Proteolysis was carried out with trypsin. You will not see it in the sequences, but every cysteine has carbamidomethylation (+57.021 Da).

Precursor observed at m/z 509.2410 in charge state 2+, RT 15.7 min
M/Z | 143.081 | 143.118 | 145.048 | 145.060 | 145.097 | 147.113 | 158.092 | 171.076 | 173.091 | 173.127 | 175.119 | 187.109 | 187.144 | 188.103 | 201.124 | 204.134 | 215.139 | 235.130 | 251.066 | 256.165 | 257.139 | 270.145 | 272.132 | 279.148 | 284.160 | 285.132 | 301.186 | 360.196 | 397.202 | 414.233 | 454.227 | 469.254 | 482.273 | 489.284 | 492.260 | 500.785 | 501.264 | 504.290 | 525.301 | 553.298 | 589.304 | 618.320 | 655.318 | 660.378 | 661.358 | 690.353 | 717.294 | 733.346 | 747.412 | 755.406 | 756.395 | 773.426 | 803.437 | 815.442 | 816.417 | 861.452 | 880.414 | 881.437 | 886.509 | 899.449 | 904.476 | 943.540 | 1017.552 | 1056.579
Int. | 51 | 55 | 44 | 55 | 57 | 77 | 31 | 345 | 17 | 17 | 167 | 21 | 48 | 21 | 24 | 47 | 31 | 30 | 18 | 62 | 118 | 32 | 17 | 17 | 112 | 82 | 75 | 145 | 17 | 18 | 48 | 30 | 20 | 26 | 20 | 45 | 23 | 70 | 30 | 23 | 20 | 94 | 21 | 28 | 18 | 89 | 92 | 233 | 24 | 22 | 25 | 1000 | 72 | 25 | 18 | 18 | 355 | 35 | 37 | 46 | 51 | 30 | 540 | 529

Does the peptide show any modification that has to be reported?
No modifications to list.

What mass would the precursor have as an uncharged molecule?
Take the m/z, subtract 1.00728, multiply what remains by 2, and you get 1016.467 Da.

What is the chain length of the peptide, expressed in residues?
8 residues long.

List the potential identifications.
HFDETVNR - secure

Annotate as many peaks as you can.
158.092 y1-NH3, 175.119 y1, 257.139 a2, 272.132 y2-NH3, 285.132 b2, 618.320 y5, 733.346 y6, 880.414 y7

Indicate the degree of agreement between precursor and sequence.
Error -0.1 ppm vs. calculated m/z 509.2411.